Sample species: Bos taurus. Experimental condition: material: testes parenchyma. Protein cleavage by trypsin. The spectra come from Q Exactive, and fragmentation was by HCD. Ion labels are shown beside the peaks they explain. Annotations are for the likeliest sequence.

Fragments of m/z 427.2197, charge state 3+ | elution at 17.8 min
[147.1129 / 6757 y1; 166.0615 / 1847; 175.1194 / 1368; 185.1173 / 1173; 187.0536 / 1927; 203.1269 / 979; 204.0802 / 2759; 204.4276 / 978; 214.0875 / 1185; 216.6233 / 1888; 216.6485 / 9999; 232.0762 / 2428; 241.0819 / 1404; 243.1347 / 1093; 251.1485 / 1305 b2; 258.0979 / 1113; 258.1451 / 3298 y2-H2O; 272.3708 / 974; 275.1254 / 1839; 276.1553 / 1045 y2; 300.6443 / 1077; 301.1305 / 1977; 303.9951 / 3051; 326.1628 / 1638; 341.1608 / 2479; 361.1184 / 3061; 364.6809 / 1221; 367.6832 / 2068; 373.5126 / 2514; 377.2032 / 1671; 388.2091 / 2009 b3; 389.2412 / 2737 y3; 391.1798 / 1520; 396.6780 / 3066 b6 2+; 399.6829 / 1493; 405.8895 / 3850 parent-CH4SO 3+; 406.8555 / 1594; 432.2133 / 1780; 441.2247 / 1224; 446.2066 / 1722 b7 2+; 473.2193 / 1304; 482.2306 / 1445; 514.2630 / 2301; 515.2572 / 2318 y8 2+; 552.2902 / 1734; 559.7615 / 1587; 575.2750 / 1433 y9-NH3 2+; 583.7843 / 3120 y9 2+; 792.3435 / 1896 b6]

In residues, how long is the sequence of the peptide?
It has 10 residues.

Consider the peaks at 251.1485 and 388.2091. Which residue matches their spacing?
Delta = 137.0606; match: histidine (H) (residue mass 137.0589).

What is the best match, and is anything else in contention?
IHHEM[Oxidation]QVLEK [almost certain, 99%]

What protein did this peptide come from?
Mediator of RNA polymerase II transcription subunit 4 (MED4, Q3SYZ9), residues 89 to 98.

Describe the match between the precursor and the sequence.
m/z (calc) = 427.2203; error = -1.4 ppm.

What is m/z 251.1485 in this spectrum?
That's b2 at m/z 251.1485, in other words the first 2 residues (IH), charge 1+.